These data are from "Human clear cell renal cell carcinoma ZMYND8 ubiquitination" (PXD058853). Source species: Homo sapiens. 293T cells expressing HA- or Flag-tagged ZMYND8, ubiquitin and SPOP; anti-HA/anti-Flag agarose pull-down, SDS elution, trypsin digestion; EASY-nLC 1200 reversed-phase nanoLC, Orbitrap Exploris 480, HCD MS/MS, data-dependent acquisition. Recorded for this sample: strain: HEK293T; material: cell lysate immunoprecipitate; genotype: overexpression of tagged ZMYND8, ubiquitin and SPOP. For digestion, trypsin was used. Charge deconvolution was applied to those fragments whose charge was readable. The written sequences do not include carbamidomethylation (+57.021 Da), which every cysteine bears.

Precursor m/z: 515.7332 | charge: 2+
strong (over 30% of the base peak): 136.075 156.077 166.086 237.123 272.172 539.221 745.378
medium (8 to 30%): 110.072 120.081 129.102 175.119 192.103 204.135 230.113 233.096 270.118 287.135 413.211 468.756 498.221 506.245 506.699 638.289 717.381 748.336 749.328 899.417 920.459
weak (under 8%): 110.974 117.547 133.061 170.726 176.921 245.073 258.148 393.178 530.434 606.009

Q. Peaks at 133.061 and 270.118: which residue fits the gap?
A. The gap comes to 137.057. The residue that fits is histidine (H), residue mass 137.059.

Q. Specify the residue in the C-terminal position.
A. It is asparagine (N).

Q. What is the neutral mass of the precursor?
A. Neutral mass = 2 × (m/z − 1.00728) = 1029.452 Da.

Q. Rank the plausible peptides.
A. YTQVGPDHN (confidence 0.98)

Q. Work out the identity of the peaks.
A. 133.061 = y1 +N, 270.118 = y2 +H, 539.221 = y5 +GPD, 638.289 = y6 +V, 393.178 = b3 +YTQ, 748.336 = y7-H2O, 749.328 = y7-NH3, 237.123 = a2, 110.072 = imm H, 136.075 = imm Y

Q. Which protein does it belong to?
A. ATP-dependent RNA helicase A (DHX9, Q08211), residues 200 to 208.

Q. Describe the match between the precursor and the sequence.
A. We calculate m/z 515.7331, so the error is +0.3 ppm.

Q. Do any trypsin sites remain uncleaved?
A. None present.